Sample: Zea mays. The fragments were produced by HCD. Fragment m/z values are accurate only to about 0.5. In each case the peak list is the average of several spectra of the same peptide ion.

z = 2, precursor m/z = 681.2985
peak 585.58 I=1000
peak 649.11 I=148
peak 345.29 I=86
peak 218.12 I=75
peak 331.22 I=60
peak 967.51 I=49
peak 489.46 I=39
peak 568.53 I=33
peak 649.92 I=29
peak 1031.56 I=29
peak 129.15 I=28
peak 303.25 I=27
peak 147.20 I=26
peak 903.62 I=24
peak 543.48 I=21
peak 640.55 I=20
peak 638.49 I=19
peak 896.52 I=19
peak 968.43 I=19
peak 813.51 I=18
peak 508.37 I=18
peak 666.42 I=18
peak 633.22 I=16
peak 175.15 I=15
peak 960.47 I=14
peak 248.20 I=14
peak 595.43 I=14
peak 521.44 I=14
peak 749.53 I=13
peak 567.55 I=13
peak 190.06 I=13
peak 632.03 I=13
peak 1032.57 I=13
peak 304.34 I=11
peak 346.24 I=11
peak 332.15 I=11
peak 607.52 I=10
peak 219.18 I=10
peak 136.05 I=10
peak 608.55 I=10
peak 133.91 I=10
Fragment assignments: 147.20 [y1], 248.20 [y2], 345.29 [y3], 508.37 [y4], 595.43 [y5], 1031.56 [y9], 218.12 [b2], 331.22 [b3], 129.15 [y1-H2O], 303.25 [a3], 1032.57 [y9 iso1]
Rank 1: C[Carbamidomethyl]GIAM[Oxidation]M[Oxidation]ASYPTK [0.99]
Modifications: carbamidomethylation on C1, oxidation on M5 and oxidation on M6; Chemical formula: C56H92N14O19S3